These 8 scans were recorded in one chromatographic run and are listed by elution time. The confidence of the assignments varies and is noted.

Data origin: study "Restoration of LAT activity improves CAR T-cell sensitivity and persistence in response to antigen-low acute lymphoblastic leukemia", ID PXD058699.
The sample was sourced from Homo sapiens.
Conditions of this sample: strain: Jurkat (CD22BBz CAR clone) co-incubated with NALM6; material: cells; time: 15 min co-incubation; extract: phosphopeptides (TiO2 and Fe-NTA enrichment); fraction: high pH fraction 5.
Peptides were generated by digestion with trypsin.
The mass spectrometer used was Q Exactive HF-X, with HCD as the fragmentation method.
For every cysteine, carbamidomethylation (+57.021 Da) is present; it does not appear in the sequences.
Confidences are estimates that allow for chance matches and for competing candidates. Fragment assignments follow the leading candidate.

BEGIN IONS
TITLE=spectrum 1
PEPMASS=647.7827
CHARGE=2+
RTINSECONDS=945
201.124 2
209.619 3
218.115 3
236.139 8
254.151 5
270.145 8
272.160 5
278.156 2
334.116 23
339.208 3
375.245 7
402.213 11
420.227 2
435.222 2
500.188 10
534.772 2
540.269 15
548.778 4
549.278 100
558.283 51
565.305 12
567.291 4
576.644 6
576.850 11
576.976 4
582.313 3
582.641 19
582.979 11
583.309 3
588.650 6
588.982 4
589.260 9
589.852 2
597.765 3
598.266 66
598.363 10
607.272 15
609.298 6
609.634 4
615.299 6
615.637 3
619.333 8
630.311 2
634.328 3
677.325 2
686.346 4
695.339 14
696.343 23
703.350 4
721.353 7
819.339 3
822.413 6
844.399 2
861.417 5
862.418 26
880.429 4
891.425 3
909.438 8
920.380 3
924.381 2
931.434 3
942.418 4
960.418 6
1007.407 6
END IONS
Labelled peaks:
mz,ion
270.145,b3-H2O
339.208,y3
565.305,y5
634.328,y6-H3PO4
721.353,y7-H3PO4
819.339,y7
822.413,y8-H3PO4
909.438,y9-H3PO4
920.380,y8
1007.407,y9
ID: SSLSTSS[Phospho]PESAR[Label:13C(6)]
Match confidence: 65%
Other possibilities: SSLSTS[Phospho]SPESAR[Label:13C(6)] 20%
Precursor neutral mass: 1293.551 Da

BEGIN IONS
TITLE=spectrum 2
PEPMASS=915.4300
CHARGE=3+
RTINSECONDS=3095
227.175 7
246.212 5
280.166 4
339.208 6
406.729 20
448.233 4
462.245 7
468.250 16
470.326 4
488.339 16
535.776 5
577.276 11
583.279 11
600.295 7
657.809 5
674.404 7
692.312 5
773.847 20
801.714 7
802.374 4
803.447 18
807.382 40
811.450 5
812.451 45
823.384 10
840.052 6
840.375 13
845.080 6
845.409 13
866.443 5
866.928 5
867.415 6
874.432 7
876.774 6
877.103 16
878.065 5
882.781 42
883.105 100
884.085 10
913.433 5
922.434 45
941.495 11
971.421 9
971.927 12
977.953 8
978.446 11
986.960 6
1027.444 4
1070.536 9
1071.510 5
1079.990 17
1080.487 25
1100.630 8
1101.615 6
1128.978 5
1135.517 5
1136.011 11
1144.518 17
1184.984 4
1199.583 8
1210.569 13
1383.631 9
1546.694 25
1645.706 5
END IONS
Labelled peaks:
mz,ion
227.175,b2
246.212,internal LK[Label:2H(4)]
339.208,y3
406.729,y7^2
448.233,internal K[Label:2H(4)]EGE
462.245,y8-H2O^2
468.250,y4
470.326,b4-H2O
488.339,b4
535.776,y9^2
583.279,y5
600.295,y10^2
657.809,y11^2
674.404,b6
692.312,y12-H3PO4^2
773.847,y13-H3PO4^2
803.447,b7
812.451,y7
823.384,y14-H3PO4^2
882.781,prec-H3PO4^3
922.434,y16-H3PO4^2
941.495,y8
971.421,y16^2
971.927,y16^2 isotope
986.960,y17-H3PO4^2
1070.536,y9
1079.990,y19-H3PO4^2
1080.487,y19-H3PO4^2 isotope
1128.978,y19^2
1144.518,y20-H3PO4^2
1184.984,y20-NH3^2
1199.583,y10
1210.569,y21-H3PO4^2
1383.631,y12-H3PO4
1546.694,y13-H3PO4
ID: LLK[Label:2H(4)]EGEEPTVYS[Phospho]DEEEPK[Label:2H(4)]DESAR[Label:13C(6)]
Match confidence: 99%
Matched intensity: 58% | Precursor neutral mass: 2743.268 Da | Residues whose order the peaks leave open: K3-E4, G5-E6, P8-S12, P17-K18, S21-R23

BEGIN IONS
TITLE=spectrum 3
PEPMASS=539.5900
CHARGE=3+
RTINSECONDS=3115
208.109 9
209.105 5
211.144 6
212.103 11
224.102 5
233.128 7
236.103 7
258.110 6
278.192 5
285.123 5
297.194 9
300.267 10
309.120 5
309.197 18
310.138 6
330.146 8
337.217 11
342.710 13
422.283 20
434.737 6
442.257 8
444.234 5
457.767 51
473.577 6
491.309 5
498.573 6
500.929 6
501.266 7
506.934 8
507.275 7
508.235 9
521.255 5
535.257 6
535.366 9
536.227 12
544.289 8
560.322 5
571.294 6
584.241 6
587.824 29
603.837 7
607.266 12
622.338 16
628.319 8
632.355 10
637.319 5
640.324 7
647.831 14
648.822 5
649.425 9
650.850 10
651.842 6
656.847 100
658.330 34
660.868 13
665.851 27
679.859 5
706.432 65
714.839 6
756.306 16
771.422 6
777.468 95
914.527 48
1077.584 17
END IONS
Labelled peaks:
mz,ion
209.105,internal HA
258.110,b3-H2O
309.197,y2
422.283,y3
457.767,y8^2
506.934,prec-H3PO4^3
535.366,y4
587.824,y10^2
622.338,y11-H3PO4^2
665.851,y12-H3PO4^2
706.432,y6
714.839,y12^2
777.468,y7
914.527,y8
1077.584,y9
ID: STSS[Phospho]PYHAGNLLQR[Label:13C(6)]
Match confidence: 95%
Matched intensity: 46% | Precursor neutral mass: 1615.748 Da | Residues whose order the peaks leave open: S1-T2, S3-S4, G9-N10, Q13-R14

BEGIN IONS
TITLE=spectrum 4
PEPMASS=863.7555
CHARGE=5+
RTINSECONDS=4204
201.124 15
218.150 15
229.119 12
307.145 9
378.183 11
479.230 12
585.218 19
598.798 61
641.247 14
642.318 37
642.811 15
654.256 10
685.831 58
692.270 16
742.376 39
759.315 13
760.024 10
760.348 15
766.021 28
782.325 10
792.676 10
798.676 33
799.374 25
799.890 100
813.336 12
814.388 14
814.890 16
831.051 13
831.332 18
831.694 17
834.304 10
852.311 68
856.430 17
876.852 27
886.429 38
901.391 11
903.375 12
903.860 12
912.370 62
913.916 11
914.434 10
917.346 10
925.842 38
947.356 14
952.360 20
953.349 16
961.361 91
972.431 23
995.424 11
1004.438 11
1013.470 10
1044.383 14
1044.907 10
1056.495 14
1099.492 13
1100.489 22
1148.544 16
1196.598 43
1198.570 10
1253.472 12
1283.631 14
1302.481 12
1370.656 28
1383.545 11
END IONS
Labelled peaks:
mz,ion
201.124,y2-NH3
218.150,y2
229.119,internal DI
598.798,y11^2
641.247,b17^3
642.318,y12^2
654.256,b6
685.831,y13^2
692.270,b12-H3PO4^2
742.376,y14^2
798.676,y22^3
799.890,y15^2
852.311,b8-H3PO4
856.430,y16^2
876.852,b16-H3PO4^2
886.429,y8
912.370,b17-H3PO4^2
917.346,b16-NH3^2
925.842,b16^2
952.360,b17-H2O^2
961.361,b17^2
1013.470,y19-NH3^2
1044.383,b19-H2O^2
1044.907,b19-NH3^2
1056.495,y20-H3PO4^2
1148.544,y22-H3PO4^2
1196.598,y11
1253.472,b23-H3PO4^2
1283.631,y12
1370.656,y13
1383.545,b12-H3PO4
ID: NTADHDES[Phospho]PPRT[Phospho]PTGNAPSS[Phospho]ESDIDISSPNVSHDESIAK
Match confidence: 45%
Other possibilities: NTADHDES[Phospho]PPRT[Phospho]PTGNAPSSES[Phospho]DIDISSPNVSHDESIAK 25%; NTADHDES[Phospho]PPRT[Phospho]PTGNAPS[Phospho]SESDIDISSPNVSHDESIAK 10%
Precursor neutral mass: 4313.741 Da

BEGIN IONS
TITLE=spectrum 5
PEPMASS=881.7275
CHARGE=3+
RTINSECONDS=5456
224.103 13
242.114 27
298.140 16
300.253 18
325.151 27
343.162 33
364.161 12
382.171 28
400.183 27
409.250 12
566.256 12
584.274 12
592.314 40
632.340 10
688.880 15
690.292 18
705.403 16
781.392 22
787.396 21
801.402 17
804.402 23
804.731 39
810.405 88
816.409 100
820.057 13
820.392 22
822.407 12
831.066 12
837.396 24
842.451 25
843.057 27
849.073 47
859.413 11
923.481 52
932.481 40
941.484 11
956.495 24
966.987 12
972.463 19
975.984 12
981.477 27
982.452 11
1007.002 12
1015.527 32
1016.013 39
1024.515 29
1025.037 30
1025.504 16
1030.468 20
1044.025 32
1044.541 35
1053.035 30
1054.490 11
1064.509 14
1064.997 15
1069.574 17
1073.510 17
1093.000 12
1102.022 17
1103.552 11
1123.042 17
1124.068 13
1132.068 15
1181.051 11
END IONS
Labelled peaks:
mz,ion
224.103,b3-H2O
242.114,b3
325.151,b4-H2O
343.162,b4
382.171,b5-H2O
400.183,b5
409.250,y3
566.256,b7-H2O
584.274,b7
592.314,y6-H3PO4
632.340,y12-H3PO4^2
688.880,y13-H3PO4^2
690.292,y6
705.403,y7-H3PO4
842.451,y8-H3PO4
849.073,prec-H3PO4^3
859.413,y16-H3PO4^2
956.495,y9-H3PO4
981.477,y18-H3PO4^2
1030.468,y18^2
1073.510,y20-H3PO4^2
1102.022,y21-H3PO4^2
1181.051,y23-H3PO4^2
ID: SPGTGPSPFSSS[Phospho]LGHLNHLGGS[Phospho]LDR[Label:13C(6)]
Match confidence: 35%
Other possibilities: SPGTGPSPFSS[Phospho]SLGHLNHLGGS[Phospho]LDR[Label:13C(6)] 30%; SPGTGPSPFS[Phospho]SSLGHLNHLGGS[Phospho]LDR[Label:13C(6)] 25%
Precursor neutral mass: 2642.161 Da

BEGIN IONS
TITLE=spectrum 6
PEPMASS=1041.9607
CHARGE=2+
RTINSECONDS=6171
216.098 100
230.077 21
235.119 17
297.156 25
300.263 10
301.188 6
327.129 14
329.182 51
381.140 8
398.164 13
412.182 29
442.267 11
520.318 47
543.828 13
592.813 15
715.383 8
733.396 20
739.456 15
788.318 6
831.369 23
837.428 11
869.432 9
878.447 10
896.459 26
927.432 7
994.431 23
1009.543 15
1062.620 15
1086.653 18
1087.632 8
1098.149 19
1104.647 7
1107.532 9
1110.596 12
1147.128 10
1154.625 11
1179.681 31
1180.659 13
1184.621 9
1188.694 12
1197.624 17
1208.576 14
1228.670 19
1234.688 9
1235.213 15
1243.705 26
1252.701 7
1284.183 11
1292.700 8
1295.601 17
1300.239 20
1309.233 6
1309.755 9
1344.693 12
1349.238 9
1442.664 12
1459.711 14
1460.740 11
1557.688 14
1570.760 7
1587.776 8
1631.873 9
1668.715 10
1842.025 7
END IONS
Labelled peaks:
mz,ion
230.077,b2
297.156,internal PAQ
327.129,b3
381.140,b4-NH3
398.164,b4
412.182,internal PAQD
520.318,y4
733.396,y7-H3PO4
788.318,b7
831.369,y7
878.447,y16-H3PO4^2
896.459,y8-H3PO4
927.432,y16^2
994.431,y8
1009.543,y9-H3PO4
1107.532,y9
1110.596,y10-H3PO4
1197.624,y11-H3PO4
1208.576,y10
1295.601,y11
1344.693,y12-H3PO4
1442.664,y12
1459.711,y13-H3PO4
1557.688,y13
1587.776,y14-H3PO4
1668.715,y14-NH3
ID: DNPAQDFSTLYGSS[Phospho]PLER[Label:13C(6)]
Match confidence: 90%
Other possibilities: DNPAQDFSTLYGS[Phospho]SPLER[Label:13C(6)] 5%
Matched intensity: 42% | Precursor neutral mass: 2081.907 Da | Residues whose order the peaks leave open: D1-N2, G12-S14, P15-R18

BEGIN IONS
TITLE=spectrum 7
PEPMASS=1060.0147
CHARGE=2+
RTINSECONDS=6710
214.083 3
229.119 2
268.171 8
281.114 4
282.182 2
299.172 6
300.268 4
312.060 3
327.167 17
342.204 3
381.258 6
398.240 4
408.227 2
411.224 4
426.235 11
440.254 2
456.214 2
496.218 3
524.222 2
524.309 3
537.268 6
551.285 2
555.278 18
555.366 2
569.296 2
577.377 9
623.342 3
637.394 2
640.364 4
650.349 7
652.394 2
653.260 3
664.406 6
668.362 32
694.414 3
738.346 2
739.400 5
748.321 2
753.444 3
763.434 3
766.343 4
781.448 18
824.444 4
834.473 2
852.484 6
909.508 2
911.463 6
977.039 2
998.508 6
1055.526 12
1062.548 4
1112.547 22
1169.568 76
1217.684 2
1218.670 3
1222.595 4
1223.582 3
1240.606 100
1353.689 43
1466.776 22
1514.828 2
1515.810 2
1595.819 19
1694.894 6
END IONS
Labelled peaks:
mz,ion
214.083,b3-H3PO4
229.119,internal VE
268.171,y2
299.172,internal IAGG
312.060,b3
327.167,b4-H3PO4
342.204,internal IVE
381.258,y3
426.235,b5-H3PO4
496.218,a5
524.222,b5
555.278,b6-H3PO4
577.377,y5
653.260,b6
664.406,y6
668.362,b7-H3PO4
738.346,a7
748.321,b7-H2O
766.343,b7
781.448,b8-H3PO4
824.444,y7
852.484,b9-H3PO4
909.508,b10-H3PO4
911.463,y8
998.508,y9
1055.526,y10
1112.547,y11
1169.568,y12
1222.595,y13-H2O
1223.582,y13-NH3
1240.606,y13
1353.689,y14
1466.776,y15
1595.819,y16
1694.894,y17
ID: SGS[Phospho]IVELIAGGGSSCSPVLSR[Label:13C(6)]
Match confidence: 65%
Other possibilities: S[Phospho]GSIVELIAGGGSSCSPVLSR[Label:13C(6)] 35%
Precursor neutral mass: 2118.015 Da

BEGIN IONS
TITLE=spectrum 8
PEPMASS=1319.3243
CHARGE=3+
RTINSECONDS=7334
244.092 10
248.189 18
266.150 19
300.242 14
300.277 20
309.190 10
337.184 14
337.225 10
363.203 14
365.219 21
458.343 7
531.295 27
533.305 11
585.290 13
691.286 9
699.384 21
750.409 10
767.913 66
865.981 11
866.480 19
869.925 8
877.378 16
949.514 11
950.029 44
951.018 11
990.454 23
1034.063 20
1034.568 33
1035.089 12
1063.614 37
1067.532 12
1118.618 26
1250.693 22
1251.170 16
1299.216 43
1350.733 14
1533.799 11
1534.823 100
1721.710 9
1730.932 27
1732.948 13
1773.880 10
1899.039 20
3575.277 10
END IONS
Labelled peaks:
mz,ion
248.189,y2
266.150,internal PPA
337.184,internal PAPA
363.203,internal PPPA
365.219,internal PAPV
531.295,internal PPPAPA
533.305,internal PAPAPV
585.290,internal PSTGEL
691.286,b6
767.913,y15^2
865.981,y17^2
866.480,y17^2 isotope
877.378,b7
950.029,y19^2
990.454,b8
1034.063,y21^2
1034.568,y21^2 isotope
1063.614,y10
1250.693,y26^2
1299.216,y27^2
1350.733,y13
1534.823,y15
1730.932,y17
1899.039,y19
ID: AEDLDFWLSTT[Phospho]PPPAPAPAPAPVPSTGELSVNTVTTPK[Label:2H(4)]
Match confidence: 40%
Other possibilities: AEDLDFWLS[Phospho]TTPPPAPAPAPAPVPSTGELSVNTVTTPK[Label:2H(4)] 35%; AEDLDFWLST[Phospho]TPPPAPAPAPAPVPSTGELSVNTVTTPK[Label:2H(4)] 10%
Precursor neutral mass: 3954.951 Da